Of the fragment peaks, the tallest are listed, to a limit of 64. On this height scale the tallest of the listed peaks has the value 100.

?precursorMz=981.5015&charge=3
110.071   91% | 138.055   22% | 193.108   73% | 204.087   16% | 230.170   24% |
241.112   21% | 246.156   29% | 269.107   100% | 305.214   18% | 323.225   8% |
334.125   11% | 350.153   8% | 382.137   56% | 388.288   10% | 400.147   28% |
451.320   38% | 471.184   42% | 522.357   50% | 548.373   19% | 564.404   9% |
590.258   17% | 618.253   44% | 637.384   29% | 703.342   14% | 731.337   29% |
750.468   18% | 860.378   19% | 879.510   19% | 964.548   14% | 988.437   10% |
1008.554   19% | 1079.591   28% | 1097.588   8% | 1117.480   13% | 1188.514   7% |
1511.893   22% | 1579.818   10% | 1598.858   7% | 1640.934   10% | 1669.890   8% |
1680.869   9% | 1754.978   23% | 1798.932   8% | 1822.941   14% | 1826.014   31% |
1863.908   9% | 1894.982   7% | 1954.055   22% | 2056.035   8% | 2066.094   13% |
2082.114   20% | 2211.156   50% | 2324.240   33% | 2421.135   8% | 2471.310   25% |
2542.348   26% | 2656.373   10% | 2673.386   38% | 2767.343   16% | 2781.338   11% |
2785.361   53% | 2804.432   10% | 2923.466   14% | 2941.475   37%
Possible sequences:
#1 HMMAFIEQEANEK[TMTpro]AEEIDAK[TMTpro] (prob. 0.99)
Mods: a TMTpro tag on K13 and a TMTpro tag on K20; Chemical formula: C115[13C]14H206N28[15N]4O41S2; Precursor mass error: +0.5 ppm; Explained intensity: 57%; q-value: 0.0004; Order not shown by the fragments: H1-M2
Assigned peaks: y1 (451.320); y2 (522.357); y3 (637.384); y4 (750.468); y5 (879.510); y6 (1008.554); y7 (1079.591); y8 (1511.893); y9 (1640.934); y10 (1754.978); y11 (1826.014); b2 (269.107); b3 (400.147); b4 (471.184); b5 (618.253); b6 (731.337); b7 (860.378); b8 (988.437); b9 (1117.480); b10 (1188.514); b13 (1863.908); b18 (2421.135); y13-17 (2066.094); y18-18 (2656.373); b3-18 (382.137); a2 (241.112); a5 (590.258); a6 (703.342); int(MMA) (334.125); int(MAF) (350.153); immonium H (110.071); whole tag (305.214)

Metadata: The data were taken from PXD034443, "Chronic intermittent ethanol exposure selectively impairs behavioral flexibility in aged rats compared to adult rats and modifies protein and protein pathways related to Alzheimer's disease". The material is from Rattus norvegicus. Experimental condition: material: hippocampus; time: young adult (8 weeks old at start); tmt mix: ethanol gavage and water gavage rats; fraction: 15. Proteins were cut into peptides with trypsin. The data come from Q Exactive HF.